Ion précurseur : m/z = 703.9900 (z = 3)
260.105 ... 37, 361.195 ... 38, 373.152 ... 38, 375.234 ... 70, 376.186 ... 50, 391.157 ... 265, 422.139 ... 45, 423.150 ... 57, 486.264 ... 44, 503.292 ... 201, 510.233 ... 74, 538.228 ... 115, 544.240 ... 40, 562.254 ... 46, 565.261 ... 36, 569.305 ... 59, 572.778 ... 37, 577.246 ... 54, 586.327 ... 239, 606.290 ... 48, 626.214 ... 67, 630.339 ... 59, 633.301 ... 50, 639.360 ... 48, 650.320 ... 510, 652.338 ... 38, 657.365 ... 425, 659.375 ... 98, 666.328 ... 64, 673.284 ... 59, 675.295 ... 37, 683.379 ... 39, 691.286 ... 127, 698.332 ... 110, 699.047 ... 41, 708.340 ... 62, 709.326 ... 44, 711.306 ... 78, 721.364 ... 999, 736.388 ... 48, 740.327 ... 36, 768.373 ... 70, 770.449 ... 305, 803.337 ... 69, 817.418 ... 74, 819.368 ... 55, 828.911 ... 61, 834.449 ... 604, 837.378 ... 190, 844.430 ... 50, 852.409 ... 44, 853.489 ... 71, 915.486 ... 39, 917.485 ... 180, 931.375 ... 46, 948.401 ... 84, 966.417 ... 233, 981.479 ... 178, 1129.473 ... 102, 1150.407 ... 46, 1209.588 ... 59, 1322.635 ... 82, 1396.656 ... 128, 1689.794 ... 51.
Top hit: FQDFLGEEYM(+15.99)IAM(+15.99)QSLR
Probability correct: 99%
Mods: oxidation on M10 and oxidation on M13; Molecular formula: C93H140N22O30S2; Monoisotopic mass: 2108.9547 Da; Mass error: -3.1 ppm; Cleavages seen: 11 of 16; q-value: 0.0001; Precursor neutral mass: 2108.948 Da; Order not fixed by the main ion series: F1-D3, L5-G6, S15-R17
Peaks accounted for: {"373.15": "b3-H2O", "375.23": "y3", "376.19": "internal DFL", "391.16": "b3", "486.26": "y4-NH3", "503.29": "y4", "510.23": "a4", "538.23": "b4", "572.78": "y9++", "586.33": "y5-CH4SO", "633.30": "b5-H2O", "650.32": "y5", "657.37": "y6-CH4SO", "708.34": "b6", "721.36": "y6", "770.45": "y7-CH4SO", "817.42": "y7-NH3", "819.37": "b7-H2O", "834.45": "y7", "837.38": "b7", "917.49": "y8-CH4SO", "948.40": "b8-H2O", "966.42": "b8", "981.48": "y8", "1129.47": "b9", "1209.59": "y10-CH4SO"}

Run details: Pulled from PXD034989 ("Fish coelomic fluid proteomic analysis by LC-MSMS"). The peptides come from proteins digested with trypsin. MS/MS acquired on timsTOF Pro.